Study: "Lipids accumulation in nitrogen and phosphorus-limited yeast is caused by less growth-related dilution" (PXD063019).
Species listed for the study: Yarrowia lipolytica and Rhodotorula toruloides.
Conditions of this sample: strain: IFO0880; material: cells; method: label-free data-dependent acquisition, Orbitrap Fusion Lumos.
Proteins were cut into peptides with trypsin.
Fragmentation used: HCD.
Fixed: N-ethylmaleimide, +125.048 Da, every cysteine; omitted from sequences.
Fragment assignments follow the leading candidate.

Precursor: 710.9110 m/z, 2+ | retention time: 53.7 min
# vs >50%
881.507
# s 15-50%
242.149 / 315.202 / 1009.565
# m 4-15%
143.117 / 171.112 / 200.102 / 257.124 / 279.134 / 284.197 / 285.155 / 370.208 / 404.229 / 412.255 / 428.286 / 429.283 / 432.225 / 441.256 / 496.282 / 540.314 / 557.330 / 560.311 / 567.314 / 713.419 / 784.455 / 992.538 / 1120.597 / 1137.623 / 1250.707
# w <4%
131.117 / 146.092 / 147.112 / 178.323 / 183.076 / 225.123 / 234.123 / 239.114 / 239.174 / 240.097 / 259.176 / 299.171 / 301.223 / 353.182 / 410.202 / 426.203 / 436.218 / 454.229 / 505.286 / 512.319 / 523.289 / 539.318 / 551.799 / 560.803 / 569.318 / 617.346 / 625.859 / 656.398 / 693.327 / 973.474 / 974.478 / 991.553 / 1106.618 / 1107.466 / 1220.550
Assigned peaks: 143.12 [a2], 147.11 [y1], 171.11 [b2], 242.15 [int. LQ], 257.12 [int. QQ], 284.20 [b3], 315.20 [y3], 370.21 [int. LQQ], 412.26 [b4], 428.29 [y4], 441.26 [y9++], 454.23 [int. PAGVE], 496.28 [y10-H2O++], 505.29 [y10++], 512.32 [a5], 523.29 [b5-NH3], 539.32 [y5-H2O], 540.31 [b5], 557.33 [y5], 560.31 [y11-H2O++], 560.80 [y11-NH3++], 567.31 [int. PAGVEL], 569.32 [y11++], 617.35 [y12-NH3++], 625.86 [y12++], 656.40 [y6], 713.42 [y7], 784.46 [y8], 881.51 [y9], 991.55 [y10-H2O], 992.54 [y10-NH3], 1009.57 [y10], 1106.62 [b11], 1120.60 [y11-NH3], 1137.62 [y11], 1250.71 [y12]
Putative peptide: AVLQQPAGVELPAK (99%)
Calculated monoisotopic mass: 1419.8086 Da | Mass error: -0.8 ppm | Matched intensity: 79% | Cleavages seen: 11 of 13 | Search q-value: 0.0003 | Protein: Proteophosphoglycan ppg4 (FGENESH: predicted gene_7.2, A0A0K3CKM2) | Position in protein: 331-344 | Precursor neutral mass: 1419.807 Da | Order not fixed by the main ion series: A1-V2, P12-A13